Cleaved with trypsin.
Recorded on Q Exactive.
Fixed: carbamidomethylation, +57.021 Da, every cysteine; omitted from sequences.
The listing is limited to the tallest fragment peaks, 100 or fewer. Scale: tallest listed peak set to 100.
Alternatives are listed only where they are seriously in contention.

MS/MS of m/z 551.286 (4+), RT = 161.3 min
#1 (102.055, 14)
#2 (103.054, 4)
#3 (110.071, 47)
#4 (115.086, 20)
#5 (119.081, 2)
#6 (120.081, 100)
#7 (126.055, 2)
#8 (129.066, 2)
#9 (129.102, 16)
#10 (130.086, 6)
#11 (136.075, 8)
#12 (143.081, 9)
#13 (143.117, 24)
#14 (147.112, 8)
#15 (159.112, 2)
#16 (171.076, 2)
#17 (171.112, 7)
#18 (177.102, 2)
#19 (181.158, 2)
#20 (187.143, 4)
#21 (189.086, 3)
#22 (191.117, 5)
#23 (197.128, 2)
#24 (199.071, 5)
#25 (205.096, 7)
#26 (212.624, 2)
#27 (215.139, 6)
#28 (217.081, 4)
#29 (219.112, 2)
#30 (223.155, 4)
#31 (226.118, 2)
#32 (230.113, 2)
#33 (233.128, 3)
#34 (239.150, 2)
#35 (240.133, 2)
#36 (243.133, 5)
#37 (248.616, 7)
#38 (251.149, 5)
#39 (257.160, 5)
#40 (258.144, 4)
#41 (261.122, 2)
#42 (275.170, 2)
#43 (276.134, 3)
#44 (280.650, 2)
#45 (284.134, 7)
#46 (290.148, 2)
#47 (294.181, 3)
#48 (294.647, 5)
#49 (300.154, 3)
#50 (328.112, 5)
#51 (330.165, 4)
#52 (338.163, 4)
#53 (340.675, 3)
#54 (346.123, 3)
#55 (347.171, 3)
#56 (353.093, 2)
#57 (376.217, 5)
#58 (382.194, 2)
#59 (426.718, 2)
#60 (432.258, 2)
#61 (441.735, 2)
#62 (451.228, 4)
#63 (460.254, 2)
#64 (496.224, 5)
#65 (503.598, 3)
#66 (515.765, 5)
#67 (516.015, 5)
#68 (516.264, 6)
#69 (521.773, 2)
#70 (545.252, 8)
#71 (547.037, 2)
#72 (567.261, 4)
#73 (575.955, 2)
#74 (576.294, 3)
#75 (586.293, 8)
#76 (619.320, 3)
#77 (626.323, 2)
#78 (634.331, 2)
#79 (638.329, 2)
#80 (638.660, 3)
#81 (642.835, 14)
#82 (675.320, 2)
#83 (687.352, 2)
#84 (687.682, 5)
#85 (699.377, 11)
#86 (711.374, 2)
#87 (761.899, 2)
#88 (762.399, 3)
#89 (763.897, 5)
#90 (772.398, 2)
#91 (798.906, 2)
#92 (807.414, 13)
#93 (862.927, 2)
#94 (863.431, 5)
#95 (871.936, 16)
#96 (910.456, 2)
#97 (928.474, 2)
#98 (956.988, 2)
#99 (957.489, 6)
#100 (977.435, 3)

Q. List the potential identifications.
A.
#1 AAFGIESEIIERPEFHTQK, 0.99

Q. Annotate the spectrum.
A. 120.081 is immonium F | 110.071 is immonium H | 143.117 is int GI-CO | 115.086 is a2+ | 129.102 is y1-H2O+ | 871.936 is y14++ | 102.055 is immonium E | 642.835 is y10++ | 807.414 is y13++ | 699.377 is y11++ | 143.081 is b2+ | 147.112 is y1+ | 586.293 is y9++ | 171.112 is int GI | 205.096 is int FG | 516.264 is y17++++ 2nd isotope | 130.086 is y1-NH3+ | 215.139 is int IE-CO | 328.112 is int ESE-H2O | 376.217 is y3+ | 763.897 is y12++ | 516.015 is y17++++ isotope | 191.117 is int AF-CO | 257.160 is y2-H2O+ | 199.071 is int ES-H2O | 515.765 is y17++++ | 243.133 is int IE | 217.081 is int ES | 258.144 is y2-NH3+ | 330.165 is int IES | 638.660 is y16+++ isotope | 276.134 is int AFG | 300.154 is int GIE | 189.086 is int ES-CO | 347.171 is b4+ | 619.320 is y15+++ | 346.123 is int ESE | 219.112 is int AF | 928.474 is y15++ | 862.927 is y14-H2O++ | 521.773 is y8++ | 275.170 is y2+ | 638.329 is y16+++ | 230.113 is int TQ | 687.352 is y17+++ | 798.906 is y13-NH3++ | 177.102 is int FG-CO | 460.254 is b5+ | 956.988 is y16++ | 432.258 is a5+ | 290.148 is b3+